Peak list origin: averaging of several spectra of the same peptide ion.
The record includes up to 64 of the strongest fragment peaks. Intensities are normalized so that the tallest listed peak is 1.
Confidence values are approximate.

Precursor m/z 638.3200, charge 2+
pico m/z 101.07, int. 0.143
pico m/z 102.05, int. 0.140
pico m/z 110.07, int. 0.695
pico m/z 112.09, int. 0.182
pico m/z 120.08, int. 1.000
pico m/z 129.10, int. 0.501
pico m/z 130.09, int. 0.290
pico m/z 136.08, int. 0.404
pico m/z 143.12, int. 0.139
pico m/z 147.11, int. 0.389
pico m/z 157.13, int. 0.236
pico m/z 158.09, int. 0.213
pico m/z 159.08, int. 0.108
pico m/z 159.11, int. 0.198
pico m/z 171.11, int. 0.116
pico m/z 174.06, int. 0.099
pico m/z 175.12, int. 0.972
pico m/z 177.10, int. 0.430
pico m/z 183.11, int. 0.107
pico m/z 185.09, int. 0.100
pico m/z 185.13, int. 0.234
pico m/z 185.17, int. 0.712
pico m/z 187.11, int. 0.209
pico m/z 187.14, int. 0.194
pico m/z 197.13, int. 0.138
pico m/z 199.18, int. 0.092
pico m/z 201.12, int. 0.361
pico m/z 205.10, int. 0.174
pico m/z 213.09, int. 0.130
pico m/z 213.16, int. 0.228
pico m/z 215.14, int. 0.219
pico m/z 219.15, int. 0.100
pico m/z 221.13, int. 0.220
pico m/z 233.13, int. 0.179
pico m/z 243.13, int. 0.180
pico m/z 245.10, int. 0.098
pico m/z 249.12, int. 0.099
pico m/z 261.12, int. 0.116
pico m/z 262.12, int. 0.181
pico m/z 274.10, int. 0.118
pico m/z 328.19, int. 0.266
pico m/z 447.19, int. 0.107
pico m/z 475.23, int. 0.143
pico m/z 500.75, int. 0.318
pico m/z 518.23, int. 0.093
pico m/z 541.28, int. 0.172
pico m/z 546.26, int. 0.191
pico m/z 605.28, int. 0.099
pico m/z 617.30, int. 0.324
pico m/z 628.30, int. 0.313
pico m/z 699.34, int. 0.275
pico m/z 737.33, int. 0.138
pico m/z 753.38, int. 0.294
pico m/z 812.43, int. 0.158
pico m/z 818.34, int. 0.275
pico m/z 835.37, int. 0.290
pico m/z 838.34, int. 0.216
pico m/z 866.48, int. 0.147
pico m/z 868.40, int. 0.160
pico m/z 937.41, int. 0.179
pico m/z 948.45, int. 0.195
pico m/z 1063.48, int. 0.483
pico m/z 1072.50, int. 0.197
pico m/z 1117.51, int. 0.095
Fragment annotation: 112.09 (R-NH3 immonium); 158.09 (y1-NH3); 175.12 (y1); 185.17 (a2); 213.16 (b2); 328.19 (b3); 447.19 (internal-DIW[+31.9898]); 475.23 (y4); 518.23 (internal-DIW[+31.9898]A); 546.26 (y5); 617.30 (y6); 818.34 (y7-NH3); 835.37 (y7); 948.45 (y8); 1063.48 (y9)
Likeliest peptide: VIDIW[+31.9898]AAANDR, probability 99%
Chemical formula: C55H86N16O19
Monoisotopic mass: 1274.6255 Da
Bond coverage: 7 of 10
Protein: DNA-directed RNA polymerase subunit beta' (rpoC, P0A8T7)
Location: 682-692
Organism: Escherichia coli
Residues the ladder does not order: V1-I2, A8-D10

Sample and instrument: The material is from Escherichia coli. Fragmentation was carried out by HCD.